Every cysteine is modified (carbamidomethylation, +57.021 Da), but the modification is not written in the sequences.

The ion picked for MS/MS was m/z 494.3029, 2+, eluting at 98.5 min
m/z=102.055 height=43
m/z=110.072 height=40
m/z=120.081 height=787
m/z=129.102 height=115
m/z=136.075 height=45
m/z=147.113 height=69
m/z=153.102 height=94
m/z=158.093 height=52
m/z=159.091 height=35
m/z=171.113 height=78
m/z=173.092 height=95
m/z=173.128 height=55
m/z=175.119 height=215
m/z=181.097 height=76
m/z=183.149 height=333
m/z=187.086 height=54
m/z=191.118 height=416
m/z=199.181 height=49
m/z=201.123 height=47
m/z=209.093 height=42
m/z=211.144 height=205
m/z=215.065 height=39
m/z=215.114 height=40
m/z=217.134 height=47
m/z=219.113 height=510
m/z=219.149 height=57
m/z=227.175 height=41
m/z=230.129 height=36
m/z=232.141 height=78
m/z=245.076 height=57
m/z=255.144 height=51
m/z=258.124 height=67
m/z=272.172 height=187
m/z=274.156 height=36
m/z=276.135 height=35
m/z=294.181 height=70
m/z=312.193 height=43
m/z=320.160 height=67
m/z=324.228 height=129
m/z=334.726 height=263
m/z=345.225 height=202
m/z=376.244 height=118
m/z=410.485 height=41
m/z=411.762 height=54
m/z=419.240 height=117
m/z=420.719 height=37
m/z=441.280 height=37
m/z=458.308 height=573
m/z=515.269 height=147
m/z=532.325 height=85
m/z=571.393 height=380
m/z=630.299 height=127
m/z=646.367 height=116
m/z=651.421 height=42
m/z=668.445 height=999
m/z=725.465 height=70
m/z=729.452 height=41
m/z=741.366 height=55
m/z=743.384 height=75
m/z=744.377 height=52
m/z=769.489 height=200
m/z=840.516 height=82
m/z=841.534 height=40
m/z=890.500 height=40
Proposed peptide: FATPILLGR (0.99)
Mods: none
Elemental formula: C47H78N12O11
Calculated monoisotopic mass: 986.5913 Da
Error: -0.1 ppm
Share of listed intensity explained: 71%
Protein match: Malate dehydrogenase (DPMN_015917, A0A9D4S426)
Observed mass: 986.591 Da
Stretches of unproven order: F1-A2
Peaks accounted for: immonium F (120.08), y1-17 (158.09), int LG (171.11), int AT (173.09), y1 (175.12), int PI-28 (183.15), a2 (191.12), int IL-28 (199.18), int PI (211.14), y2-17 (215.11), b2 (219.11), int IL (227.18), y2 (232.14), int TPI-18 (294.18), int TPI (312.19), b3 (320.16), int PIL (324.23), y6(2+) (334.73), y3 (345.23), y7-18(2+) (376.24), y8-18(2+) (411.76), y4-17 (441.28), y4 (458.31), y5 (571.39), y6-17 (651.42), y6 (668.45), y7 (769.49)

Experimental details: Organism of origin: Dreissena rostriformis bugensis. Sample conditions: material: digestive gland. Digestion was done with trypsin. Analysis was carried out on Q Exactive HF-X.